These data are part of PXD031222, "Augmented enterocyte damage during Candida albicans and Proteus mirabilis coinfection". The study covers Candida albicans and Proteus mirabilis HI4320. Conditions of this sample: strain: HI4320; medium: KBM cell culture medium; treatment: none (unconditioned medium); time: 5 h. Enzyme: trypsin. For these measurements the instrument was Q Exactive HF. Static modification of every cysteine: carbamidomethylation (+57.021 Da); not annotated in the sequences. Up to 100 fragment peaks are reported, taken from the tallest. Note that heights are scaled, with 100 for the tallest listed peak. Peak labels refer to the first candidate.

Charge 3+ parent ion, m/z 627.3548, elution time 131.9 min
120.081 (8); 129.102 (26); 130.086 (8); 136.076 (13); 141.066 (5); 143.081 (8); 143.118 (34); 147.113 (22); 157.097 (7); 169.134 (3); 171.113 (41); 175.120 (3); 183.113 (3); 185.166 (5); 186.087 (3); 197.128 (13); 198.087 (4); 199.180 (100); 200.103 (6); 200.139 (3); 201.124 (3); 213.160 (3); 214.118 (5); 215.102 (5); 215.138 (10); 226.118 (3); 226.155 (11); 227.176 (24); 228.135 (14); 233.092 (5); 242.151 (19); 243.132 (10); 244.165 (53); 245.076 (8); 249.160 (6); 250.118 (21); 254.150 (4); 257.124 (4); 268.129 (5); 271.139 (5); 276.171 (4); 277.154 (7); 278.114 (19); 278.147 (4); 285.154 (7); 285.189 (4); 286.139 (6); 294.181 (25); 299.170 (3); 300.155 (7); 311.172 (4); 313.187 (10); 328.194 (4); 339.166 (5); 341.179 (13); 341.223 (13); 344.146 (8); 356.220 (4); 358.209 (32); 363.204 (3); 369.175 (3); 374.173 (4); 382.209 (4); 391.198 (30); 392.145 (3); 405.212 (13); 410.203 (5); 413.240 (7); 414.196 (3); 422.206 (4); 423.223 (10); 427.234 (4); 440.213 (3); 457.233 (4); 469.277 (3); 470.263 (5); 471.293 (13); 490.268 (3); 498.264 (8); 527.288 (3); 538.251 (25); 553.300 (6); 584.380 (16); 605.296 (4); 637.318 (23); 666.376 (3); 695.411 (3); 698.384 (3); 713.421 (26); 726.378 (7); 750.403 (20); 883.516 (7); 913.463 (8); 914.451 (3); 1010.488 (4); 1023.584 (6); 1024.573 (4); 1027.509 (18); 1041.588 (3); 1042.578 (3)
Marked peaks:
147.113	y1 +K
244.165	y2 +P
358.209	y3 +N
471.293	y4 +I
584.380	y5 +L
713.421	y6 +E
883.516	y8 +GI
1041.588	y10 +GT
171.113	b2 +VA
242.151	b3 +A
313.187	b4 +A
498.264	b6 +QG
726.378	b8 +VE
129.102	y1-H2O
130.086	y1-NH3
226.155	y2-H2O
341.179	y3-NH3
695.411	y6-H2O
1023.584	y10-H2O
1024.573	y10-NH3
143.118	a2
698.384	a8
214.118	internal-AAA
257.124	internal-AQG
268.129	internal-GVE-H2O
271.139	internal-AAQ
285.154	internal-QGV
286.139	internal-GVE
300.155	internal-ELG
356.220	internal-IEL
413.240	internal-GIEL
414.196	internal-QGVE
470.263	internal-ELIN
Top candidate: VAAAQGVELGTGIELINPK (confident, 99%)
Theoretical neutral mass: 1879.0415 Da | Precursor mass error: +0.6 ppm | Bonds covered: 13 of 18 | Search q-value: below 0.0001 | Protein: Phosphate acetyltransferase (pta, B4EZE0) | Species: Proteus mirabilis | Order taken from the database: V1-A2, Q5-G6, V7-E8, G10-T11, G12-I13
Another precursor seems to contribute: LINYLVDEFK [z=2] - b2 227.176, y2 294.181, y3 423.223, y4 538.251, y5 637.318, y6 750.403, y7 913.463, y8 1027.509